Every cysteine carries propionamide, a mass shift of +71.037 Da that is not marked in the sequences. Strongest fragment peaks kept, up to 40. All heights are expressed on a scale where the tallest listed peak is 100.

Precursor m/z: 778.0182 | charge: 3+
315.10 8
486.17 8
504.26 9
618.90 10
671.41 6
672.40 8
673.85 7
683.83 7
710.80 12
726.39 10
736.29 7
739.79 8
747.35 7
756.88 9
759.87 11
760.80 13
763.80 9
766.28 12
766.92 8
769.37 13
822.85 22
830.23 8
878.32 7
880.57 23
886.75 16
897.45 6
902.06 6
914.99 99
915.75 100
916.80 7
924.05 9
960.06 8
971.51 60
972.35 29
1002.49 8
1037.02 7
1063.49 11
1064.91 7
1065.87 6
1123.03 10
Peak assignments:
618.90: y10++
756.88: y12++
822.85: y13++
886.75: y14++
914.99: y15++
971.51: y16++
1037.02: y17++
710.80: y18+++
1123.03: y19++
504.26: b5
747.35: y6-NH3
486.17: b5-H2O
671.41: b7-H2O
672.40: b7-NH3
Sequence: SDGMIGQMM[Oxidation]EPVEFNYRPSK [fairly confident, 90%]; or SDGMIGQM[Oxidation]MEPVEFNYRPSK [doubtful, 10%]
Same sequence; the site is what is uncertain.
Modified residues: oxidation on M9
Mass error: -0.3 ppm
Explained intensity: 45%
Backbone bonds with an ion: 9 of 19
Source protein: 3-methyl-2-oxobutanoate dehydrogenase subunit VorB (CPZ25_019420, A0A4P9CEP2)
Measured neutral mass: 2331.033 Da
Cleavage: one end was not made by the enzyme

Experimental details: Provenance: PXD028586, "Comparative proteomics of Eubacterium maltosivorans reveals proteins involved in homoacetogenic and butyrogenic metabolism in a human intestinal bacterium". The biological source of the sample is Eubacterium maltosivorans. Sample details: material: cells; time: late exponential phase. Digestion enzyme: trypsin. Setup: LTQ Orbitrap, CID. The fragment scans are low resolution (about ±0.5 m/z).